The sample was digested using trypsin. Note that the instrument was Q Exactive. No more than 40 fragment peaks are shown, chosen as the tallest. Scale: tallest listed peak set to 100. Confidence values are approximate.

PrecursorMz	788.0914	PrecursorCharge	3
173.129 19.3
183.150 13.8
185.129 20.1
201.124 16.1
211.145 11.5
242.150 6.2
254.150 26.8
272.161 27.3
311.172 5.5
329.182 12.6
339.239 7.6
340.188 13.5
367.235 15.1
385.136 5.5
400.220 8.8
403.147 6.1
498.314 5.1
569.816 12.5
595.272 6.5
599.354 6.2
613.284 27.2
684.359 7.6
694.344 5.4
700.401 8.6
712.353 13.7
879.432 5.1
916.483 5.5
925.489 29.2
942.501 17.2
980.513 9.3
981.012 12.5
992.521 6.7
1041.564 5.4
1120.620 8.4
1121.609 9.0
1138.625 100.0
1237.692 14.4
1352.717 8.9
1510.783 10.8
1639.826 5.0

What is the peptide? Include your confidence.
ALSLQPLEGTDVPVNQTTHTLK
How sure: 0.99

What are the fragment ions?
599.354 is y5; 700.401 is y6; 942.501 is y8; 1041.564 is y9; 1138.625 is y10; 569.816 is y10²⁺; 1237.692 is y11; 1352.717 is y12; 1510.783 is y14; 1639.826 is y15; 925.489 is y17²⁺; 185.129 is b2; 272.161 is b3; 1120.620 is y10-H2O; 916.483 is y17-H2O²⁺; 980.513 is y18-H2O²⁺; 981.012 is y18-NH3²⁺; 254.150 is b3-H2O; 367.235 is b4-H2O; 992.521 is b19-H2O²⁺; 173.129 is internal LS-CO; 183.150 is internal PL-CO; 201.124 is internal LS; 211.145 is internal PL; 242.150 is internal LQ; 311.172 is internal PVN; 329.182 is internal SLQ; 340.188 is internal PLE; 403.147 is internal EGTD; 613.284 is internal PLEGTD

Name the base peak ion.
The peak at m/z 1138.625 comes from y10, that is, the last 10 residues (PVNQTTHTLK), charge 1+.

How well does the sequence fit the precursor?
The computed m/z is 788.0919; the error is therefore -0.7 ppm.

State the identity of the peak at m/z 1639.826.
For m/z 1639.826, the assignment is y15: the last 15 residues (EGTDVPVNQTTHTLK), charge 1+.

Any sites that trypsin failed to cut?
Missed cleavages: none.